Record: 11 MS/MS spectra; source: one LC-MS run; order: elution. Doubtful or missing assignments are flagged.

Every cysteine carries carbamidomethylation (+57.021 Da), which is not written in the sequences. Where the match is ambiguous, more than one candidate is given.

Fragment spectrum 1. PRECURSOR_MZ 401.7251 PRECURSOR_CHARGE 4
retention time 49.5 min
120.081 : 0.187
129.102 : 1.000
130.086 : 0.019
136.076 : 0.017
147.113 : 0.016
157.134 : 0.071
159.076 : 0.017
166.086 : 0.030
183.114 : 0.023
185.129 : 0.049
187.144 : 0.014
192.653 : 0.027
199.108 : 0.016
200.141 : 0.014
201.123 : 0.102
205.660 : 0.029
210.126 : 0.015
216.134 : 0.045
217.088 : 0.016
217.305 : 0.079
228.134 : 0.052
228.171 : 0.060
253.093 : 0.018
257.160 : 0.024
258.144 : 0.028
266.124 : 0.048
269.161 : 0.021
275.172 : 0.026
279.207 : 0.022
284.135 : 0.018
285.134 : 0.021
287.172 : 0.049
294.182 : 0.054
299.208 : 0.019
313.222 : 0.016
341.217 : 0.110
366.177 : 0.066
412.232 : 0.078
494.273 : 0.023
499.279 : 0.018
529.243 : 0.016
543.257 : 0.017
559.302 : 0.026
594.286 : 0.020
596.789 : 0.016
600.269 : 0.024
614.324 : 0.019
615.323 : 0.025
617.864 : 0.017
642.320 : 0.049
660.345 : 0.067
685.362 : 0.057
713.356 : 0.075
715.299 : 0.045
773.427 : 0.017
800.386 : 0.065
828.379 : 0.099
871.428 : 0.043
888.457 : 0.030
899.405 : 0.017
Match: no reliable match
Observed mass: 1602.871 Da

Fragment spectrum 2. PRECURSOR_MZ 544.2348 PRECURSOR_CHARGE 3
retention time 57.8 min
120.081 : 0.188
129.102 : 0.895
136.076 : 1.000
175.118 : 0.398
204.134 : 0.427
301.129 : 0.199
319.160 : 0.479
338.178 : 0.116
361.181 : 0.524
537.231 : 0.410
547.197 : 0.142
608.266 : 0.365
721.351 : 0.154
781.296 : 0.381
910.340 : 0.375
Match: YHMDAYELASMN[Deamidated]GK, 0.99
Protein's organism: Streptococcus mutans | Observed mass: 1629.683 Da | Order taken from the database: Y1-H2, M3-D4, A5-Y6, S10-M11, G13-K14
Annotated peaks: y2+ (204.134); y3+ (319.160); y5+ (537.231); y6+ (608.266); y7+ (721.351); y7++ (361.181); b2+ (301.129); b4+ (547.197); b6+ (781.296); b7+ (910.340); y1-H2O+ (129.102); imm. Y (136.076)

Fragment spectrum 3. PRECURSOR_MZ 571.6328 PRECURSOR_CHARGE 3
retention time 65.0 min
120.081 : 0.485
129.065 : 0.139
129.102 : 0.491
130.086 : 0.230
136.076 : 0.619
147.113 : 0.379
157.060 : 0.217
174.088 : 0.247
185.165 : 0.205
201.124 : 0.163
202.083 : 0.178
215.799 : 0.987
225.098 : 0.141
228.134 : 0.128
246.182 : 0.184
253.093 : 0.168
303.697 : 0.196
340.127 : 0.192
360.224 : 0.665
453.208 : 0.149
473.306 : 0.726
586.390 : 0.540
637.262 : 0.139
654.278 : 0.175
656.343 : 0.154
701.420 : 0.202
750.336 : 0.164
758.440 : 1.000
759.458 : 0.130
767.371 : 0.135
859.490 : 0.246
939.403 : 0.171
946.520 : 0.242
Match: NSLSHN[Deamidated]LSTGDLLNVK, 0.90
Protein's organism: Streptococcus mutans | Observed mass: 1711.877 Da | Order taken from the database: N1-S2, L3-S4, H5-N6
Annotated peaks: y1+ (147.113); y2+ (246.182); y3+ (360.224); y4+ (473.306); y5+ (586.390); y6+ (701.420); y7+ (758.440); y8+ (859.490); y9+ (946.520); y12++ (656.343); b2+ (202.083); b6+ (654.278); b7+ (767.371); y1-H2O+ (129.102); y1-NH3+ (130.086); b6-NH3+ (637.262); b7-NH3+ (750.336); a2+ (174.088); int(SL) (201.124); int(SH) (225.098); int(LN) (228.134); int(HN[Deamidated]) (253.093); int(SHN[Deamidated]) (340.127); int(LSHN[Deamidated]) (453.208)

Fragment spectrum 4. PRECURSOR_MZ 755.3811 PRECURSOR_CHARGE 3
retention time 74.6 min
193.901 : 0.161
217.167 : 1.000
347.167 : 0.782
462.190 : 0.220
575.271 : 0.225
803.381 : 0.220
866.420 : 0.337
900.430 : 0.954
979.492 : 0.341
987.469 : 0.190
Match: YKADSSTILIANSPVELN[Deamidated]GDR, 0.90
Protein's organism: Streptococcus mutans | Observed mass: 2263.121 Da | Order taken from the database: Y1-I8, I10-N12, V15-E16, G19-R21
Annotated peaks: y3+ (347.167); y4+ (462.190); y5+ (575.271); y7+ (803.381); y8+ (900.430); y9+ (987.469); b8+ (866.420); b9+ (979.492)

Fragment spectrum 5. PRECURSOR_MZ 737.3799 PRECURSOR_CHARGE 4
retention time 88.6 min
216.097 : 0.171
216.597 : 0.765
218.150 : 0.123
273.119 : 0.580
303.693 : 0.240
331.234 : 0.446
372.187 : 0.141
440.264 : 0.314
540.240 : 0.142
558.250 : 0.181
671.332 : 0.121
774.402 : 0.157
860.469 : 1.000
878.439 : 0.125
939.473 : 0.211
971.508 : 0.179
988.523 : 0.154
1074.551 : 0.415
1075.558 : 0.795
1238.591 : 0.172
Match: SGQVDAIDLEKPVAEGYVSQN[Deamidated]SDLVLAK, 0.80
Observed mass: 2945.490 Da
Annotated peaks: y2+ (218.150); y3+ (331.234); y8+ (860.469); y9+ (988.523); y10+ (1075.558); b3+ (273.119); b4+ (372.187); b6+ (558.250); b7+ (671.332); y9-NH3+ (971.508); b6-H2O+ (540.240); int(SQ) (216.097)

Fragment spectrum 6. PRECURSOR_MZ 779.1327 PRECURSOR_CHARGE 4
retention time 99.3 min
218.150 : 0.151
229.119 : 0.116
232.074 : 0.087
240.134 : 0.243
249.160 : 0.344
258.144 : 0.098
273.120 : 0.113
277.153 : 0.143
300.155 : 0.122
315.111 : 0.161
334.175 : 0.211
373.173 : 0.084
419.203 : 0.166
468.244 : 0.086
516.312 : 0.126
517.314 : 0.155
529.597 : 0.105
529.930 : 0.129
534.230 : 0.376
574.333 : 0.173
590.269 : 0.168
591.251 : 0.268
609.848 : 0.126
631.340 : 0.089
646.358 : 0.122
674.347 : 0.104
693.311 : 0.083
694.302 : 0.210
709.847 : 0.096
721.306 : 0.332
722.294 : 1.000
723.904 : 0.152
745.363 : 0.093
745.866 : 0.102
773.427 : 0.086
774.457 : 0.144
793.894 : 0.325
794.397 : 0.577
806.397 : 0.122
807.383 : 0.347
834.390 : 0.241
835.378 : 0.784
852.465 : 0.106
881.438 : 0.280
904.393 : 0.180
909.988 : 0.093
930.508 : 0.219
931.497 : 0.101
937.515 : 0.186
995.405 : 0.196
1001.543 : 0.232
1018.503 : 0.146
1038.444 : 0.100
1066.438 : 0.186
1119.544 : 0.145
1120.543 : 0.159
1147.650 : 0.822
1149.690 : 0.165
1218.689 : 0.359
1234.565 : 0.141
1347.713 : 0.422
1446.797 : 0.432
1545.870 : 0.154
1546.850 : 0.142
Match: RFDN[Deamidated]GMICATENSAVVEAPIYKEWLAK, 0.99
Protein's organism: Streptococcus mutans | Observed mass: 3112.502 Da | Order taken from the database: R1-D3, T10-N12, S13-A14, V16-E17, P19-I20, W24-L25, A26-K27
Annotated peaks: y2+ (218.150); y4+ (517.314); y5+ (646.358); y6+ (774.457); y7+ (937.515); y9+ (1147.650); y9++ (574.333); y10+ (1218.689); y10++ (609.848); y12+ (1446.797); y12++ (723.904); y13+ (1545.870); y13++ (773.427); y15++ (852.465); b3+ (419.203); b4+ (534.230); b5+ (591.251); b6+ (722.294); b7+ (835.378); b8+ (995.405); b9+ (1066.438); a6+ (694.302); a7+ (807.383); a9+ (1038.444); int(VE) (229.119); int(CA) (232.074); int(KE-H2O) (240.134); int(IY-CO) (249.160); int(KE) (258.144); int(NSA) (273.120); int(IY) (277.153); int(VEA) (300.155)

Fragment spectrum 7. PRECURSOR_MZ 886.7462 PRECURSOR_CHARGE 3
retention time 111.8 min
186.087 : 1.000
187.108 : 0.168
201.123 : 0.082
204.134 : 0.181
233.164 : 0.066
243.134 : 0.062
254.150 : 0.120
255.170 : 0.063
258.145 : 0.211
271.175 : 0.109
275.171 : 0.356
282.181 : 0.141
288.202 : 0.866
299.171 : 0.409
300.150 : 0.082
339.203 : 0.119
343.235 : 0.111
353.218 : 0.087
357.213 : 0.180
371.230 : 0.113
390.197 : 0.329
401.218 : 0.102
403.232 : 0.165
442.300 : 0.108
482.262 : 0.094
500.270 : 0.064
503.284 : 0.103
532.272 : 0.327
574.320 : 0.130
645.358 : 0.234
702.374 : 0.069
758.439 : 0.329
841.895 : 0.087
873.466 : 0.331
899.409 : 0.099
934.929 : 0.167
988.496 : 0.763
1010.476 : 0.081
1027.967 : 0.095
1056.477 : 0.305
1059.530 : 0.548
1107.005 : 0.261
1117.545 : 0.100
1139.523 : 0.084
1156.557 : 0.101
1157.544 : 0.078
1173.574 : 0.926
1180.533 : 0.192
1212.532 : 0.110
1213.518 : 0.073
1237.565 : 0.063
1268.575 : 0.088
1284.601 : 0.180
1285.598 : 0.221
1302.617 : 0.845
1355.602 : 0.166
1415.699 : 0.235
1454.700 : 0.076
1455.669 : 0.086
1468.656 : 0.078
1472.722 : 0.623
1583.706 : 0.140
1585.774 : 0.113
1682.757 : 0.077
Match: ANLFTGWADVDLSEEGTQQAIDAGK and a sodium ion in place of a proton (+21.982 Da), position not fixed by the fragments, 0.90
Protein's organism: Streptococcus mutans | Observed mass: 2657.217 Da
Annotated peaks: y2+ (204.134); y3+ (275.171); y4+ (390.197); y5+ (503.284); y6+ (574.320); y7+ (702.374); y10+ (988.496); y11+ (1117.545); y12+ (1268.575); y13+ (1355.602); y15+ (1583.706); y16++ (841.895); y17++ (899.409); y18++ (934.929); y19++ (1027.967); y20++ (1056.477); y21++ (1107.005); y22++ (1180.533); b2+ (186.087); b3+ (299.171); y2-NH3+ (187.108); y3-NH3+ (258.145); a3+ (271.175); int(LS) (201.123)

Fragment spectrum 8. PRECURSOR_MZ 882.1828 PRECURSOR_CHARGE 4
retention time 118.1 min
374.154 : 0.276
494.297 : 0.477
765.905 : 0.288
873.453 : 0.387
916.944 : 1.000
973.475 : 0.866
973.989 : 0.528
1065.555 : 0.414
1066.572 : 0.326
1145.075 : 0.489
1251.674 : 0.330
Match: LNQMSTFWTESAAILSDTYN[Deamidated]GKIKESDYLAK, 0.55
Observed mass: 3524.702 Da
Annotated peaks: y4+ (494.297); y9+ (1066.572); y11+ (1251.674); y16++ (916.944); y17++ (973.475); y19++ (1065.555)

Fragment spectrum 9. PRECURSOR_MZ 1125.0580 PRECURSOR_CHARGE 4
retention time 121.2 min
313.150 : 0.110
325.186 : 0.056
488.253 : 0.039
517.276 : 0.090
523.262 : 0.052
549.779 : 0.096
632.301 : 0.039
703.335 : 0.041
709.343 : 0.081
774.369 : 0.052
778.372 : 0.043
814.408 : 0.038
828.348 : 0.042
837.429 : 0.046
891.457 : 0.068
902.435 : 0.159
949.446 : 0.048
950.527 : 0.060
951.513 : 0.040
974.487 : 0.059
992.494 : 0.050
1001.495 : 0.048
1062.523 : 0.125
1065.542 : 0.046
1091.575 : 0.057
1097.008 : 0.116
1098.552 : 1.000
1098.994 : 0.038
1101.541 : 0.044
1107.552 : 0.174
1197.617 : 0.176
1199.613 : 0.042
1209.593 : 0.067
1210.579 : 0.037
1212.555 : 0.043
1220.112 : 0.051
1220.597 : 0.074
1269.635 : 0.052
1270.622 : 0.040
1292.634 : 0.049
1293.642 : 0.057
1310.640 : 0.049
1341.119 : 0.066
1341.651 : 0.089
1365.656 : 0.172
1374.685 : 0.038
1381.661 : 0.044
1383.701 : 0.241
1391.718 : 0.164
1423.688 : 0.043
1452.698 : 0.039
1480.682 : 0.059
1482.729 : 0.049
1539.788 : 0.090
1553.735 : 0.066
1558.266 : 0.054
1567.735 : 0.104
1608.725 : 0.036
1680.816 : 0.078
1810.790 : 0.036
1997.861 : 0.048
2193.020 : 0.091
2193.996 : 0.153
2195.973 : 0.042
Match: KSATNFEITVSNVPNTISGIMVPVWSDQN[Deamidated]GQDDIKWYNAR at M+1, 0.90
Observed mass: 4496.203 Da (M+1 peak) | Order taken from the database: K1-E7, S11-N12, P14-V22, P23-W25, S26-D27, G30-D32, Y37-R40
Annotated peaks: y4+ (523.262); y5+ (709.343); y6+ (837.429); y7+ (950.527); y8+ (1065.542); y11+ (1365.656); y12+ (1480.682); y13+ (1608.725); y15+ (1810.790); y18+ (2193.020); y18++ (1097.008); b7+ (778.372); b8+ (891.457); b9+ (992.494); b10+ (1091.575); b12+ (1292.634); b13+ (1391.718); b6-NH3+ (632.301); b9-H2O+ (974.487); b13-NH3+ (1374.685); int(PNT) (313.150); b12+ M+1 (1293.642)
Likely also present: YTNDRGELIFTAADIKGYANPQVSGYLGVWVPVGAAADQDVR (4+, m/z 1125.07): y4+ (517.276); y6+ (703.335); y7+ (774.369); y9+ (902.435); y10+ (1001.495); b9+ (1062.523); y11+ (1098.552); y12+ (1197.617); b10+ (1209.593); b11+ (1310.640); y13+ (1383.701); y15+ (1539.788); b14+ (1567.735); b15+ (1680.816)

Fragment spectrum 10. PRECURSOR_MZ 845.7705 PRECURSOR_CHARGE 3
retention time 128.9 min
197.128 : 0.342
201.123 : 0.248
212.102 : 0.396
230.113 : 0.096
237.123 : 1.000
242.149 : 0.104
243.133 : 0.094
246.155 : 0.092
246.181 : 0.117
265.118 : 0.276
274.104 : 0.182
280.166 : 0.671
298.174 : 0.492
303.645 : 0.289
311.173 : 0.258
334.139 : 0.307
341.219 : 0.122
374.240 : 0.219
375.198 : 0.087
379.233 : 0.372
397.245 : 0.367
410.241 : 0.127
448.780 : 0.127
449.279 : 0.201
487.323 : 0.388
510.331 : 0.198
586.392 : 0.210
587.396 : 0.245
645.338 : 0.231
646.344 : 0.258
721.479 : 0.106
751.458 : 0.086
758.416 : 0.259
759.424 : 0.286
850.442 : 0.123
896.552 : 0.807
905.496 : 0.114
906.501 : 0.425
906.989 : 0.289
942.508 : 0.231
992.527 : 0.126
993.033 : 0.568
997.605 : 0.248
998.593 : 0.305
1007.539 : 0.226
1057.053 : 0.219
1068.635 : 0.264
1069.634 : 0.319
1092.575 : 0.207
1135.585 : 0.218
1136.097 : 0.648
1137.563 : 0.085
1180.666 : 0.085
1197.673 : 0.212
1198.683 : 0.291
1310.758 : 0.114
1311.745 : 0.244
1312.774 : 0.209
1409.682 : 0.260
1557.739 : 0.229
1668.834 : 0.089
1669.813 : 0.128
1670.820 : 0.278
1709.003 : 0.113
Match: TYSAQTALLIDEEVRELLN[Deamidated]EAR, 0.80
Observed mass: 2534.290 Da
Annotated peaks: y2+ (246.155); y3+ (375.198); y14++ (850.442); y15++ (906.989); y16++ (942.508); y17++ (993.033); y18++ (1057.053); y19++ (1092.575); y20++ (1136.097); b2+ (265.118); b3-H2O+ (334.139); a2+ (237.123)

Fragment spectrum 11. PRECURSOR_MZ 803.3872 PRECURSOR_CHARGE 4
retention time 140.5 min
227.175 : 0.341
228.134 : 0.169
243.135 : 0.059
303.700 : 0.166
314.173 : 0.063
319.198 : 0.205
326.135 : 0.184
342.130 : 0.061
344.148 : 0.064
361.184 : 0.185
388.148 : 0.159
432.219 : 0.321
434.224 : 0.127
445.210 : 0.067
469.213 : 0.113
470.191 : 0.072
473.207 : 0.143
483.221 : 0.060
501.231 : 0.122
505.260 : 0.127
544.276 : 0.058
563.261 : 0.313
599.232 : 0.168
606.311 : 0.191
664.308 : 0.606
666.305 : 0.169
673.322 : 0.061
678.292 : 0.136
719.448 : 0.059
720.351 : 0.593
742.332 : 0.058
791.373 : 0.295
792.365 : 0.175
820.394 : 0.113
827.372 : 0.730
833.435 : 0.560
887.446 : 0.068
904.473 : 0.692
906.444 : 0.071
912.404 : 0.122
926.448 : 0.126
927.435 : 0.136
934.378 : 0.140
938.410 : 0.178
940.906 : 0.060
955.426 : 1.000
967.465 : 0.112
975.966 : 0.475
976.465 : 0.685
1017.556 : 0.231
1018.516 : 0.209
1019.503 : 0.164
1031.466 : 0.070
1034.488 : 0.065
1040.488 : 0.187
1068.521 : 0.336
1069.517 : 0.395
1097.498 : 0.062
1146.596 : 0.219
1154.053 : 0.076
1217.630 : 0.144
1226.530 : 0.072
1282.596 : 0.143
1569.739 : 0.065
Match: LIFADCAINIEPDEQELAEIAINTADTAK, carrying a sodium ion in place of a proton (+21.982 Da) at an undetermined site, 0.90
Protein's organism: Streptococcus mutans | Observed mass: 3209.520 Da
Annotated peaks: y3+ (319.198); y4+ (434.224); y5+ (505.260); y6+ (606.311); y8+ (833.435); y10+ (1017.556); y11+ (1146.596); y12+ (1217.630); y17++ (927.435); y18++ (975.966); y19++ (1040.488); y21++ (1154.053); b2+ (227.175); b7+ (791.373); b9+ (1018.516); y9-NH3+ (887.446); y18-NH3++ (967.465); int(ELA) (314.173); y18++ M+1 (976.465)

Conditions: organism=Streptococcus mutans serotype C. Experimental condition: material: cytoplasmic membrane; medium: Terleckyj defined medium; genotype: sfp deletion. The digest was prepared with trypsin. Note that the instrument was Q Exactive HF.